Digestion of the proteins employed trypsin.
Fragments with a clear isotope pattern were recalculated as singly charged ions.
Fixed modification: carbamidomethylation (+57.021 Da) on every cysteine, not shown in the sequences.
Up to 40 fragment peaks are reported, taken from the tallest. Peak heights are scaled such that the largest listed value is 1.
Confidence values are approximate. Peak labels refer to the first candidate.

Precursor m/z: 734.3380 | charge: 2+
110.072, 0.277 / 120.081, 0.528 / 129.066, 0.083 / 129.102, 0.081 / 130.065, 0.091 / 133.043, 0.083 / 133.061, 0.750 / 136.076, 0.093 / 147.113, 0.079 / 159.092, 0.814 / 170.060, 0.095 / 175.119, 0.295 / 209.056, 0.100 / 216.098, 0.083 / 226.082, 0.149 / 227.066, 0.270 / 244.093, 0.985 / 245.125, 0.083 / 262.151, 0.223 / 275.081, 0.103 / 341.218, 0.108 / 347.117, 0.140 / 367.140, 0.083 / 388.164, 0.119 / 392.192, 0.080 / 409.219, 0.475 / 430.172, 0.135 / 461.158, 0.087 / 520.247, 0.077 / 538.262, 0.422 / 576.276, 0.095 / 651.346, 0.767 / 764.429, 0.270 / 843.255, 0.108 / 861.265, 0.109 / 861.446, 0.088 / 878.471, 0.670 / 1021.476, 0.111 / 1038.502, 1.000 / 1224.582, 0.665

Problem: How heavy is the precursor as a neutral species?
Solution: 1466.661 Da. Working: subtract the proton mass 1.00728 from the m/z, then multiply by 2.

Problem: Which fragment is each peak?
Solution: 1038.50 y8, 244.09 b2, 159.09 W immonium, 651.35 y5, 878.47 y7, 1224.58 y9, 120.08 F immonium, 409.22 y3, 538.26 y4, 175.12 y1, 227.07 b2-NH3, 764.43 y6, 262.15 y2, 226.08 b2-H2O, 347.12 int. WC, 430.17 b3, 388.16 int. CNI, 1021.48 y8-NH3, 341.22 int. NIL, 275.08 int. CN, 861.45 y7-NH3, 461.16 int. WCN, 216.10 a2, 245.13 y2-NH3, 133.04 C(cam) immonium, 392.19 y3-NH3, 520.25 y4-H2O

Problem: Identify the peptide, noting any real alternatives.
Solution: DQWCNILEFSR
Probability correct: 99%

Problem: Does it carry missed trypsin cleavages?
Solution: No missed cleavages.

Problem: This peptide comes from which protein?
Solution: Defective in cullin neddylation protein (LOC118276190, A0A9R0EQ51, Spodoptera frugiperda), residues 209 to 219; the same sequence is also encoded elsewhere (other genes: 2).

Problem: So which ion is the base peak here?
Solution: The m/z 1038.502 peak is y8, meaning the last 8 residues (CNILEFSR), charge 1+.